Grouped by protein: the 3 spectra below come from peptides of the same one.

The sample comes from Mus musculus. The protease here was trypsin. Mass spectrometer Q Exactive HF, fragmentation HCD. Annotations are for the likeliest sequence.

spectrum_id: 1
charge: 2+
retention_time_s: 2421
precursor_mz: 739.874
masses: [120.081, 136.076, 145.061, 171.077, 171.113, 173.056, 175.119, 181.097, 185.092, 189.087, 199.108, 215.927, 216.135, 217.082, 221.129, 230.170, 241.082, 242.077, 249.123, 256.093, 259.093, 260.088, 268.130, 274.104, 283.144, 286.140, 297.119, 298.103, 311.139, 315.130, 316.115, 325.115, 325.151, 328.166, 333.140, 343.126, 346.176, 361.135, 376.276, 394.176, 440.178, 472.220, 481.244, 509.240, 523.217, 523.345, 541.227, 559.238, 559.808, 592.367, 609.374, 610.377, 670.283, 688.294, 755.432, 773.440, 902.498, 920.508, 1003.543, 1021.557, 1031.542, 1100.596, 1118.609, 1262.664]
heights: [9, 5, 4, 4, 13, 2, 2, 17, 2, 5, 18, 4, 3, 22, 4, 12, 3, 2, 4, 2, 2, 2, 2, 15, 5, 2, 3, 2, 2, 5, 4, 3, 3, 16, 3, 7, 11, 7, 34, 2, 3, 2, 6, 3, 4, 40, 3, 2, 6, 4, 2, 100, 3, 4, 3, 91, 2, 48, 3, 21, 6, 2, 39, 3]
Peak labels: y(1)+ (376.276), y(2)+ (523.345), y(3)+ (610.377), y(4)+ (773.440), y(5)+ (920.508), y(6)+ (1021.557), y(7)+ (1118.609), y(7)++ (559.808), y(9)+ (1262.664), b(2)+ (217.082), b(3)+ (274.104), b(4)+ (361.135), b(6)+ (559.238), y(3)-H2O+ (592.367), y(4)-H2O+ (755.432), y(5)-H2O+ (902.498), y(6)-H2O+ (1003.543), y(7)-H2O+ (1100.596), b(3)-H2O+ (256.093), b(4)-H2O+ (343.126), b(5)-H2O+ (440.178), b(6)-H2O+ (541.227), b(7)-H2O+ (688.294), a(2)+ (189.087), a(4)+ (333.140), int. GS (145.061), int. PT-CO (171.113), int. DG (173.056), int. PT-H2O (181.097), int. SP (185.092), int. PT (199.108), int. TF-CO (221.129), int. DGS-H2O (242.077), int. TF (249.123), int. DGS (260.088), int. SPT-H2O (268.130), int. FY-CO (283.144), int. SPT (286.140), int. FY (311.139), int. PTF-H2O (328.166), int. PTF (346.176), int. PTFY (509.240), imm(F) (120.081), imm(Y) (136.076), cleaved tag (230.170)
Rank 1: TDGSPTFYSFK[TMT6plex]
Confidence: high

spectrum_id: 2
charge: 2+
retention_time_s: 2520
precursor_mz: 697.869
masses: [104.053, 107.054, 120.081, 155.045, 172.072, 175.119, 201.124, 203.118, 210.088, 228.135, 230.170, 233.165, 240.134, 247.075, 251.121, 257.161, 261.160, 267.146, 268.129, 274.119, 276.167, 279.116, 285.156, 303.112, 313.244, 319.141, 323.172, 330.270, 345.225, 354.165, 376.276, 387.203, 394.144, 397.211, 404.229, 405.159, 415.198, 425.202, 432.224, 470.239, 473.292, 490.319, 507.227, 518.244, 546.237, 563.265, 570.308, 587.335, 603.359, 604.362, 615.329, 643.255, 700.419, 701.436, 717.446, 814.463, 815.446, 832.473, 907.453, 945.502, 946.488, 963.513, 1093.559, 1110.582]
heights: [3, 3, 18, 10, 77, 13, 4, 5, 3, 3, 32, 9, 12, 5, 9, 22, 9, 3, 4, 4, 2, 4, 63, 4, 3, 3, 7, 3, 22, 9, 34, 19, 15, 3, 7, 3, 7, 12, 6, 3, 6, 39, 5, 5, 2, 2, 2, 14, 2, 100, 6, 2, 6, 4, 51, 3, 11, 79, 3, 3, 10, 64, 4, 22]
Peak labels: y(1)+ (376.276), y(2)+ (490.319), y(3)+ (604.362), y(4)+ (717.446), y(5)+ (832.473), y(6)+ (963.513), y(7)+ (1110.582), b(2)+ (172.072), b(3)+ (285.156), b(4)+ (432.224), b(5)+ (563.265), y(2)-NH3+ (473.292), y(3)-NH3+ (587.335), y(4)-NH3+ (700.419), y(5)-H2O+ (814.463), y(5)-NH3+ (815.446), y(6)-H2O+ (945.502), y(6)-NH3+ (946.488), y(7)-NH3+ (1093.559), b(2)-NH3+ (155.045), b(3)-H2O+ (267.146), b(3)-NH3+ (268.129), b(4)-NH3+ (415.198), b(5)-NH3+ (546.237), a(3)+ (257.161), a(4)+ (404.229), int. NL (228.135), int. LF-CO (233.165), int. MD (247.075), int. FM-CO (251.121), int. LF (261.160), int. FM (279.116), int. FMD (394.144), int. LFMD (507.227), imm(M) (104.053), imm(F) (120.081), cleaved tag (230.170)
Rank 1: GNLFMDINNK[TMT6plex]
Confidence: high

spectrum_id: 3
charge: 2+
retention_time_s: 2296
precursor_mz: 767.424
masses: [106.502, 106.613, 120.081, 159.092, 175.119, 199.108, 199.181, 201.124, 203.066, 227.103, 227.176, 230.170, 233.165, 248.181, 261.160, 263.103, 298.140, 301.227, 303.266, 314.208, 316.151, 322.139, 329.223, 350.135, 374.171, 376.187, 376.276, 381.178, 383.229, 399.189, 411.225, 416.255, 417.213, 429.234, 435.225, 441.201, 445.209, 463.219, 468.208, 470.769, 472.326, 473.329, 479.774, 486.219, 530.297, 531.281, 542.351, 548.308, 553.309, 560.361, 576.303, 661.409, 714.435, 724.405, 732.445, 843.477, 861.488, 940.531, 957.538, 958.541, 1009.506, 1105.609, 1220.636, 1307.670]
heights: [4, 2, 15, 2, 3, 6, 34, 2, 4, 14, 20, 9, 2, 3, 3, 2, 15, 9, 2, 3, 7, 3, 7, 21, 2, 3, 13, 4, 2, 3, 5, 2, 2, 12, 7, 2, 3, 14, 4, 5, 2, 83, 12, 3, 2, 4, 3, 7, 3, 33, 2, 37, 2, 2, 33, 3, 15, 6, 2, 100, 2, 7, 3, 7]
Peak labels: y(1)+ (376.276), y(2)+ (473.329), y(3)+ (560.361), y(4)+ (661.409), y(5)+ (732.445), y(6)+ (861.488), y(7)+ (958.541), y(7)++ (479.774), y(8)+ (1105.609), y(8)++ (553.309), y(9)+ (1220.636), y(10)+ (1307.670), b(2)+ (227.176), b(3)+ (314.208), b(4)+ (429.234), b(5)+ (576.303), y(3)-H2O+ (542.351), y(5)-H2O+ (714.435), y(6)-H2O+ (843.477), y(7)-H2O+ (940.531), y(7)-H2O++ (470.769), b(4)-H2O+ (411.225), a(2)+ (199.181), a(5)+ (548.308), int. PE-CO (199.108), int. IS (201.124), int. SD (203.066), int. PE (227.103), int. DF (263.103), int. PEA (298.140), int. ISD (316.151), int. SDF (350.135), int. FPE (374.171), int. PEAT (399.189), int. FPEA (445.209), int. ISDF (463.219), int. PEATS (486.219), imm(F) (120.081), cleaved tag (230.170)
Rank 1: LISDFPEATSPK[TMT6plex]
Confidence: high

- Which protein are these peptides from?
  Kininogen-1 (Kng1, O08677).

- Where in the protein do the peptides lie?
  TDGSPTFYSFK (65-75), GNLFMDINNK (230-239), LISDFPEATSPK (619-630).

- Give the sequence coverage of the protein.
  They cover 5% of the protein, 33 of its 661 residues.